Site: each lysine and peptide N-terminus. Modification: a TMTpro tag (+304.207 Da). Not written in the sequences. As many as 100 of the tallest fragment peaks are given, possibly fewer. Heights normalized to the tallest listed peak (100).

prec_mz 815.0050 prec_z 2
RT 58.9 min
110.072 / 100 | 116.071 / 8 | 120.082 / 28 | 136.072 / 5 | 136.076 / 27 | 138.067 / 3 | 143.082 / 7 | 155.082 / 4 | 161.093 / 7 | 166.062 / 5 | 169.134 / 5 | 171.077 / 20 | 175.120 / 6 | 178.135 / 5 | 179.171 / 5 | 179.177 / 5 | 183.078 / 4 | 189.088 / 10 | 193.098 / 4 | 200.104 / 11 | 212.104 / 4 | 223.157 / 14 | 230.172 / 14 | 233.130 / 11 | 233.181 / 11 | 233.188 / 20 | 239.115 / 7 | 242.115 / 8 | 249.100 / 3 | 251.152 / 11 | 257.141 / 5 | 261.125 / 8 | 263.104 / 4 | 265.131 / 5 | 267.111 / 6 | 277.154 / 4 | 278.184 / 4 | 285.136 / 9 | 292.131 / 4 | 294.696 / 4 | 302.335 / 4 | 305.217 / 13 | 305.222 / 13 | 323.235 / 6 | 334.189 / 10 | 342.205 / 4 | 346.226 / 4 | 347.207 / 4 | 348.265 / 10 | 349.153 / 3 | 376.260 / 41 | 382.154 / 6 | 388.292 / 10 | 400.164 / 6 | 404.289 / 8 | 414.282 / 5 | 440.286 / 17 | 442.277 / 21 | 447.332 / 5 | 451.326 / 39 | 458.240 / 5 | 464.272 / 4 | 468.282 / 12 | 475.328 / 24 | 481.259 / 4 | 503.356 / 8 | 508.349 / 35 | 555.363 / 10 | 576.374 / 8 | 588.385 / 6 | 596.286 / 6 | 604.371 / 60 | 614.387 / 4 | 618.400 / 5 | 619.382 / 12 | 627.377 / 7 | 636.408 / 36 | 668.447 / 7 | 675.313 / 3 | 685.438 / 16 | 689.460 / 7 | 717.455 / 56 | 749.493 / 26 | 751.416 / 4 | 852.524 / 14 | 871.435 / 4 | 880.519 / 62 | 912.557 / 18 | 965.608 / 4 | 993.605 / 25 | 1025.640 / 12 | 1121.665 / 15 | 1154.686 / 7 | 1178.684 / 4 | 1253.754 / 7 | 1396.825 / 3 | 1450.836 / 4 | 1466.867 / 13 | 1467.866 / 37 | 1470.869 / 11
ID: AVELYIQGK
Estimated probability: 99%
Could also be: none in contention
Calculated monoisotopic mass: 1627.9794 Da
Explained intensity: 46%
From protein: Voltage-dependent calcium channel subunit alpha-2/delta-1 (Cacna2d1, O08532)
Protein positions: 797-805
Residues the ladder does not order: none
Labelled peaks:
mz,ion
136.076,immonium Y
305.217,tag ion
342.205,VEL internal
376.260,b1
447.332,a2
451.326,y1
475.328,b2
508.349,y2
576.374,a3
604.371,b3
618.400,y3-H2O
619.382,y3-NH3
627.377,y8 2+
636.408,y3
689.460,a4
717.455,b4
749.493,y4
852.524,a5
880.519,b5
912.557,y5
965.608,a6
993.605,b6
1025.640,y6
1121.665,b7
1154.686,y7
1178.684,b8
1253.754,y8

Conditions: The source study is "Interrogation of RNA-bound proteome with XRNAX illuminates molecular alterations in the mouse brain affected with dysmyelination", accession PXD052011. Taxonomy: Mus musculus. The sample: material: whole brain. The digesting enzyme was trypsin. Instrument: Q Exactive HF-X, HCD.